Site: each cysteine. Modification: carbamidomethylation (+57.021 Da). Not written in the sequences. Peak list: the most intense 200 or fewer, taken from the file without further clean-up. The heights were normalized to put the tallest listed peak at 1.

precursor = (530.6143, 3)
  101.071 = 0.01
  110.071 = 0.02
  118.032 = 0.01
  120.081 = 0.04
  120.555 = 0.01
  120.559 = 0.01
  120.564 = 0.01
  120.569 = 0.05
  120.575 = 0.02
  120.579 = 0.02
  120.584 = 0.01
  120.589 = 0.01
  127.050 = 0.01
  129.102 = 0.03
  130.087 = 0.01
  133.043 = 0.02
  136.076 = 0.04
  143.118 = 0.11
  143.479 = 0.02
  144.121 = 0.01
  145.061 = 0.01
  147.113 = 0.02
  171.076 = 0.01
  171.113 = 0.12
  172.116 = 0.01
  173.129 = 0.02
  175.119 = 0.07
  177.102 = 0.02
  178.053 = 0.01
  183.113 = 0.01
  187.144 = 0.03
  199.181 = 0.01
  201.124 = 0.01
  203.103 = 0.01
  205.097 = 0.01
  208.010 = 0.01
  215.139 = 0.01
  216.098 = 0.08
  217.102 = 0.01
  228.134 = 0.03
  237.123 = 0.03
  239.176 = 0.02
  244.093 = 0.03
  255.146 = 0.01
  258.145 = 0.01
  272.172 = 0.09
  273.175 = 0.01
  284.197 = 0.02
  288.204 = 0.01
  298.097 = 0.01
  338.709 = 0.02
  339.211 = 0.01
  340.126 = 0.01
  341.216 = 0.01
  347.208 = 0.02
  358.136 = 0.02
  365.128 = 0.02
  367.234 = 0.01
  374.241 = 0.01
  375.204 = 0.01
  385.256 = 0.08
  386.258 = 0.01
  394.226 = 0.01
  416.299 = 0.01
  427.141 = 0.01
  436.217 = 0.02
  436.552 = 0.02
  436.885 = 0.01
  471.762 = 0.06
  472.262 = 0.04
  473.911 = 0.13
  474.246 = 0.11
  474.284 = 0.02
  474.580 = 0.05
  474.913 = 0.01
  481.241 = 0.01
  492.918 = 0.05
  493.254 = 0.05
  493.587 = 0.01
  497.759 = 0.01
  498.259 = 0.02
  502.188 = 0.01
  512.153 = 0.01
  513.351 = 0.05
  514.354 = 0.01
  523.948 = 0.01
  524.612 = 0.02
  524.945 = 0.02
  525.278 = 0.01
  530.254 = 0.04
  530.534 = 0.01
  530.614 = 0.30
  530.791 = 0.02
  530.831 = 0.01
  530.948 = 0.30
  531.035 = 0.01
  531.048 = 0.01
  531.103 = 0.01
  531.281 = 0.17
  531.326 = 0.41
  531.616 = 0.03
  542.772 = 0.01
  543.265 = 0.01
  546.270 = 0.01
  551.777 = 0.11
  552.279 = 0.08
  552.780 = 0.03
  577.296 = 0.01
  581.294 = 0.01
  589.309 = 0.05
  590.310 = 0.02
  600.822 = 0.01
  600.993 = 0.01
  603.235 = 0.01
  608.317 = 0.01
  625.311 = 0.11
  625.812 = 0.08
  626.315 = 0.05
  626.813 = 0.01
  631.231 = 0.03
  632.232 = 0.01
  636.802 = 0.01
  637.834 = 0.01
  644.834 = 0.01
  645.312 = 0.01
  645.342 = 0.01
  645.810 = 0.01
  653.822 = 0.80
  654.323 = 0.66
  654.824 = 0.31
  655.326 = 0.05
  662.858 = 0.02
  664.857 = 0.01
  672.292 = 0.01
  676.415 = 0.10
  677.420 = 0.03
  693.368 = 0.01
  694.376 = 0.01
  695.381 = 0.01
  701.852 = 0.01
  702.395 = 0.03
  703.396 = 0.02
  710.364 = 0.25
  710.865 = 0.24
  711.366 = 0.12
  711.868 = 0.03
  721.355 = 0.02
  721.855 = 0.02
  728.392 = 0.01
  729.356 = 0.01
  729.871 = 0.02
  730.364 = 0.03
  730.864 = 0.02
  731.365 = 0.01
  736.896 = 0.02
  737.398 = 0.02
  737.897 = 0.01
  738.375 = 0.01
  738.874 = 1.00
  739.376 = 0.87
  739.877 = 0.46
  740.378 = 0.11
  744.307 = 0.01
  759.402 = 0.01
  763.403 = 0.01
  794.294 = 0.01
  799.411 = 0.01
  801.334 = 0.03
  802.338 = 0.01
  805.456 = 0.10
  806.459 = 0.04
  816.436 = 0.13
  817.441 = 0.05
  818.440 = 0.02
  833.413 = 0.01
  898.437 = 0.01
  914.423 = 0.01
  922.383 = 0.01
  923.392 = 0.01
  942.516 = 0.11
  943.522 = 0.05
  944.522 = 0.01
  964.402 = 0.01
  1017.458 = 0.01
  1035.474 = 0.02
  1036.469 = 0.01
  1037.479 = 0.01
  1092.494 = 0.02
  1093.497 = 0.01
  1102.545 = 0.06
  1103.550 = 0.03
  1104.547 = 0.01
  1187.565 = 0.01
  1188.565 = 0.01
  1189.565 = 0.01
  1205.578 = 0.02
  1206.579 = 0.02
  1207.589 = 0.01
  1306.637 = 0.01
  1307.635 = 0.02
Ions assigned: 110.071: imm(H); 120.081: imm(F); 133.043: imm(C(cam)); 136.076: imm(Y); 143.118: a2; 144.121: a2 isotope; 171.113: b2; 172.116: b2 isotope; 175.119: y1; 177.102: internal GF-CO; 205.097: internal GF; 228.134: internal GIG; 255.146: y2-NH3; 272.172: y2; 273.175: y2 isotope; 284.197: b3; 298.097: internal CH; 338.709: y5++; 339.211: y5++ isotope; 341.216: b4; 365.128: internal GFC; 375.204: internal GIGF; 385.256: y3; 386.258: y3 isotope; 394.226: y6-H2O++; 427.141: internal CHE; 436.217: y10+++; 436.552: y10+++ isotope; 436.885: y10+++ 2nd isotope; 471.762: y7++; 472.262: y7++ isotope; 473.911: y11+++; 474.246: y11+++ isotope; 474.580: y11+++ 2nd isotope; 474.913: y11+++ 3rd isotope; 492.918: y12+++; 493.254: y12+++ isotope; 493.587: y12+++ 2nd isotope; 502.188: internal GFCH; 513.351: y4; 514.354: y4 isotope; 524.612: p-H2O+++; 524.945: p-H2O+++ isotope; 525.278: p-H2O+++ 2nd isotope; 530.614: p+++; 530.948: p+++ isotope; 542.772: y8-H2O++; 543.265: y8-NH3++; 551.777: y8++; 552.279: y8++ isotope; 552.780: y8++ 2nd isotope; 625.311: y9++; 625.812: y9++ isotope; 626.315: y9++ 2nd isotope; 626.813: y9++ 3rd isotope; 645.312: y10-NH3++; 645.810: y10-NH3++ isotope; 653.822: y10++; 654.323: y10++ isotope; 654.824: y10++ 2nd isotope; 655.326: y10++ 3rd isotope; 676.415: y5; 677.420: y5 isotope; 701.852: y11-NH3++; 710.364: y11++; 710.865: y11++ isotope; 711.366: y11++ 2nd isotope; 711.868: y11++ 3rd isotope; 729.871: y12-H2O++; 730.364: y12-NH3++; 730.864: y12-NH3++ isotope; 731.365: y12-NH3++ 2nd isotope; 738.874: y12++; 739.376: y12++ isotope; 739.877: y12++ 2nd isotope; 740.378: y12++ 3rd isotope; 805.456: y6; 806.459: y6 isotope; 914.423: b8; 942.516: y7; 943.522: y7 isotope; 944.522: y7 2nd isotope; 1102.545: y8; 1103.550: y8 isotope; 1104.547: y8 2nd isotope; 1187.565: b10-H2O; 1205.578: b10; 1206.579: b10 isotope; 1207.589: b10 2nd isotope; 1306.637: y10; 1307.635: y10 isotope
Likeliest peptide: IGIGFCHEYKLPR
Est. probability: 99%
Other possibilities: none close
Molecular formula: C73H112N20O18S
Calculated mass: 1588.8184 Da
Mass error: +1.7 ppm
Matched intensity: 78%
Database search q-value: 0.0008
Residues whose order the peaks leave open: none

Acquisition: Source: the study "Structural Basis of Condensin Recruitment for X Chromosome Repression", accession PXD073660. Origin (species): Caenorhabditis elegans. The digest was prepared with trypsin. Source instrument: Orbitrap Ascend.